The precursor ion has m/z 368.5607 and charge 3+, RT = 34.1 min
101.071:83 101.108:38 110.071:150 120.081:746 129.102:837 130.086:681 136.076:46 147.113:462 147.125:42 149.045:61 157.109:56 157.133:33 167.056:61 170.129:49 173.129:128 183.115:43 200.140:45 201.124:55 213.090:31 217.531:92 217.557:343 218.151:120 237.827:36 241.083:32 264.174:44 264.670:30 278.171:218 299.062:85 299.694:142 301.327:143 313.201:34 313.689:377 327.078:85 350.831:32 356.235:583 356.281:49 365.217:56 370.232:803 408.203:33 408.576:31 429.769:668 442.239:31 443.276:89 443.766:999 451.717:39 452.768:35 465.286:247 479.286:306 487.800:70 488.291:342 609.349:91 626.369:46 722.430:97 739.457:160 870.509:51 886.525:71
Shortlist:
- RRIEAIFAK - 0.99
Modified residues: none | Chemical formula: C50H86N16O12 | Matched intensity: 63% | Backbone bonds with an ion: 6 of 8 | Observed mass: 1102.660 Da | Residues the ladder does not order: I3-E4
Fragment assignments: 147.113 is y1, 218.151 is y2, 365.217 is y3, 183.115 is y3++, 157.109 is b2++, 278.171 is b4++, 626.369 is b5, 313.689 is b5++, 739.457 is b6, 370.232 is b6++, 886.525 is b7, 443.766 is b7++, 479.286 is b8++, 129.102 is y1-H2O, 130.086 is y1-NH3, 200.140 is y2-H2O, 201.124 is y2-NH3, 465.286 is y8-H2O++, 609.349 is b5-NH3, 722.430 is b6-NH3, 101.108 is K immonium, 120.081 is F immonium

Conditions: The sample derives from Mus musculus. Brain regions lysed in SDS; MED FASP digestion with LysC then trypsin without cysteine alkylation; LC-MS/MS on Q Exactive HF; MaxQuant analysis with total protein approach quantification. Sample conditions: strain: C57BL/10J; extract: SDS lysate, MED FASP LysC and trypsin digest. The proteins had been digested by trypsin. Fragmentation: HCD; instrument: Q Exactive HF.